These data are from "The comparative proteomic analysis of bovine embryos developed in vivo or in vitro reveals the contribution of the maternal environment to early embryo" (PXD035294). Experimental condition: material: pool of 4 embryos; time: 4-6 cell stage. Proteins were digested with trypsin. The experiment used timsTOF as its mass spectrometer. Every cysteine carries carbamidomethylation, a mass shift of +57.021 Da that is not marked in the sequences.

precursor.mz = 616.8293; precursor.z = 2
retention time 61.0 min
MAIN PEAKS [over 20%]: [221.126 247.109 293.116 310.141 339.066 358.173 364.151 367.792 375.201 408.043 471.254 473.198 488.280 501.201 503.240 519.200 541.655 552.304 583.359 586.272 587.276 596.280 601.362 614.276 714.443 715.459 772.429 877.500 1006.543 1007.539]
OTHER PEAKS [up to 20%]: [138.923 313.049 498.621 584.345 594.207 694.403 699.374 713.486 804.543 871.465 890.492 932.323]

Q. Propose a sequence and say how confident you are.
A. {"EPEYLLLAER": 0.99}

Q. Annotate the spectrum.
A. b5-H2O 614.276 | y4 488.280 | y9²⁺ 552.304 | y4-NH3 471.254 | y6 714.443 | y5 601.362 | b4-H2O 501.201 | y7 877.500 | y3 375.201 | y5-H2O 583.359 | y8 1006.543 | b4 519.200 | y3-NH3 358.173 | y5-NH3 584.345

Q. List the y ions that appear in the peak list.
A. y3, y4, y5, y6, y7, y8 and y9.

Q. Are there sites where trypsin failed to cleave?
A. There are none.

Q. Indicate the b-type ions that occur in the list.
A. b4.

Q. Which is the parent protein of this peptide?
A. Double-stranded RNA-binding protein Staufen homolog 1 (STAU1, A0AAA9S8L6), residues 396 to 405.